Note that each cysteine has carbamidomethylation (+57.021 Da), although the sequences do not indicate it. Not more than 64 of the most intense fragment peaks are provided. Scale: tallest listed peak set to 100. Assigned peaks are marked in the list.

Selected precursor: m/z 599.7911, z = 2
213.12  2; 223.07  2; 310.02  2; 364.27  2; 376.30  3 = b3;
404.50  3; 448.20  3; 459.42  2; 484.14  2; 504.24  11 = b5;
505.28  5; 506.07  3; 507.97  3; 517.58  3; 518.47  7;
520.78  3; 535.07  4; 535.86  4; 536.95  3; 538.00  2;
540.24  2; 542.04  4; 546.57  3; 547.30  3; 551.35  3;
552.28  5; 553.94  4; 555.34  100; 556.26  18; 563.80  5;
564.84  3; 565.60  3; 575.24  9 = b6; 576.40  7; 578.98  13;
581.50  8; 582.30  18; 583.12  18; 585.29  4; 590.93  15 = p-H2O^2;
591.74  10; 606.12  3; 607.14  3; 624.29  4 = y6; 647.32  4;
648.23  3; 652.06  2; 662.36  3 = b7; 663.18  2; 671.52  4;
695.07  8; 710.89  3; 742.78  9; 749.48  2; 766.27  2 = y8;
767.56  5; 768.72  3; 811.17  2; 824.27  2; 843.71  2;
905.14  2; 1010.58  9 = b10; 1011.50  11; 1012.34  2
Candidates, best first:
  FVEGAASSFNVA [strong]
Formula: C54H79N13O18
Calculated mass: 1197.5666 Da
Mass error: +0.9 ppm
Matched intensity: 13%
Cleavages seen: 6 of 11
From protein: 23 kDa subunit of oxygen evolving system of photosystem II (KP509_04G078400, A0A8T2UUK2)
Position in protein: 260-271
Neutral mass: 1197.568 Da
Residues the ladder does not order: F1-E3, S8-N10, V11-A12

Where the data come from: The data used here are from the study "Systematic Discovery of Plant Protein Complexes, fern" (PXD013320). Species of origin: Ceratopteris richardii. Conditions of this sample: run type: fraction series; material: frond extract; extract: native extract, size exclusion chromatography. Proteins were digested with trypsin. Which instrument? Orbitrap Fusion. Low-resolution MS/MS; allow 0.5 m/z on fragment masses.